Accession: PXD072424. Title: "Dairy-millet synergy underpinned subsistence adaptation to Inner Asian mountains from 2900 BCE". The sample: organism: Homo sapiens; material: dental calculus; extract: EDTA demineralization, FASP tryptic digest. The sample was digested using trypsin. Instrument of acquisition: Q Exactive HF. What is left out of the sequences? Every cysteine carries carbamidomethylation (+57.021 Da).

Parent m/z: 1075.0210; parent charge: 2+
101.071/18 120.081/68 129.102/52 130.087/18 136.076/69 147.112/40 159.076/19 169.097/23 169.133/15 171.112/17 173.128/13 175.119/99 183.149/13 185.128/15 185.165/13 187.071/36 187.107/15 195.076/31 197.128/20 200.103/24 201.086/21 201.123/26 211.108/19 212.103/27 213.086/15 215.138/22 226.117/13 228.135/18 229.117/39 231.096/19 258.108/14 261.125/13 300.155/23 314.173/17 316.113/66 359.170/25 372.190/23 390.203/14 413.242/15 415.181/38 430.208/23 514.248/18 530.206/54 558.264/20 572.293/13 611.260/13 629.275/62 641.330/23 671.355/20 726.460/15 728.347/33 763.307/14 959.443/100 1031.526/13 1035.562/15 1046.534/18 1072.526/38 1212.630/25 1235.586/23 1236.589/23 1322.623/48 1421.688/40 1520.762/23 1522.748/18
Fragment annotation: y1 +R = 175.119, y9 = 959.443, y10 +L = 1072.526, y11 +Y = 1235.586, y12 +S = 1322.623, y13 +V = 1421.688, y14 +V = 1520.762, b2 +DA = 187.071, b3 +Q(deam) = 316.113, b4 +V = 415.181, b5 +D = 530.206, b6 +V = 629.275, b7 +V = 728.347, b6-H2O = 611.260, a2 = 159.076, int(VS-H2O) = 169.097, int(PV-CO) = 169.133, int(VS) = 187.107, int(PV) = 197.128, int(AQ(deam)) = 201.086, int(Q(deam)V-CO) = 201.123, int(Q(deam)V) = 229.117, int(AQ(deam)V) = 300.155, int(VDV) = 314.173, Imm-Y = 136.076, y11 M+1 = 1236.589
Putative IDs: {"DAQ(deam)VDVVVSYLPVGSEEADR": 0.99}
Monoisotopic mass: 2148.0223 Da; Precursor mass error: +2.4 ppm; Matched intensity: 55%; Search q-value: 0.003; Precursor neutral mass: 2148.027 Da